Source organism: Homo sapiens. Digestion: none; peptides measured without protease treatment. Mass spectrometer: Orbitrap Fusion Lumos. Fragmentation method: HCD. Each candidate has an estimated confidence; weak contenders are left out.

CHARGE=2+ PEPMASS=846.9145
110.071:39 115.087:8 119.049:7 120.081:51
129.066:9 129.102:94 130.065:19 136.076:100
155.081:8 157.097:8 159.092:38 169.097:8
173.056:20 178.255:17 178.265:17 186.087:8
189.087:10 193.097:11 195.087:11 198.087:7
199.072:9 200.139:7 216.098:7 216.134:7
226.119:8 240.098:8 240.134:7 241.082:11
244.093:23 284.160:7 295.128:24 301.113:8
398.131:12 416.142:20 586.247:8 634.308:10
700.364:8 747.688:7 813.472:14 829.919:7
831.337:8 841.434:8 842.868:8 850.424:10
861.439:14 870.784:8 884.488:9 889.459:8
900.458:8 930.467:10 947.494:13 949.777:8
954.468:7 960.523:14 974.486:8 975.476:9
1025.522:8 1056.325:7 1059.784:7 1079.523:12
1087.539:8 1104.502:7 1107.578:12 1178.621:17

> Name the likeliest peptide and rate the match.
DGAGDVAFVKHSTIFE (confidence 99%)

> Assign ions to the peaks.
110.071 → imm H
120.081 → imm F
173.056 → b2
186.087 → int GAG
216.098 → a3
244.093 → b3
295.128 → y2
301.113 → b4
398.131 → b5-H2O
416.142 → b5
586.247 → b7
634.308 → b13-H2O++
861.439 → y7
960.523 → y8
1079.523 → b11-H2O
1107.578 → y9
1178.621 → y10

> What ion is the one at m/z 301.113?
The ion observed at m/z 301.113 is b4. It represents the first 4 residues (DGAG), charge 1+.